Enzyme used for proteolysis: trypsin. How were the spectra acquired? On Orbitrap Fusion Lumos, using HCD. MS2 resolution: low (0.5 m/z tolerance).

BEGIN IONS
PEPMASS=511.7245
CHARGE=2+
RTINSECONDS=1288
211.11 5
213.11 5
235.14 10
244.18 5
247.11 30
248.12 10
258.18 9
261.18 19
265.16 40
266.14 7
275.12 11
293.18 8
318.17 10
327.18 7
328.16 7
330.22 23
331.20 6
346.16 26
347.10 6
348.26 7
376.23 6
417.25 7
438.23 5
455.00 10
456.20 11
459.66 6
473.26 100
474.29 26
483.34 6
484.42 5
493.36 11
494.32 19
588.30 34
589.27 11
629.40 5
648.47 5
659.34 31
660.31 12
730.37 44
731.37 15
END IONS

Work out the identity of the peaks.
261.18 is y2, 376.23 is y3, 473.26 is y4, 588.30 is y5, 659.34 is y6, 330.22 is y6²⁺, 730.37 is y7, 293.18 is b2, 244.18 is y2-NH3, 456.20 is y4-NH3, 275.12 is b2-H2O, 346.16 is b3-H2O, 417.25 is b4-H2O, 629.40 is b6-H2O, 265.16 is a2, 474.29 is y4 13C, 589.27 is y5 13C, 660.31 is y6 13C, 731.37 is y7 13C

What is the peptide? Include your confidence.
EYAADPDNK
ID confidence: 0.99

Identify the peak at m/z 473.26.
Peak at m/z 473.26, assigned y4: the last 4 residues (PDNK), charge 1+.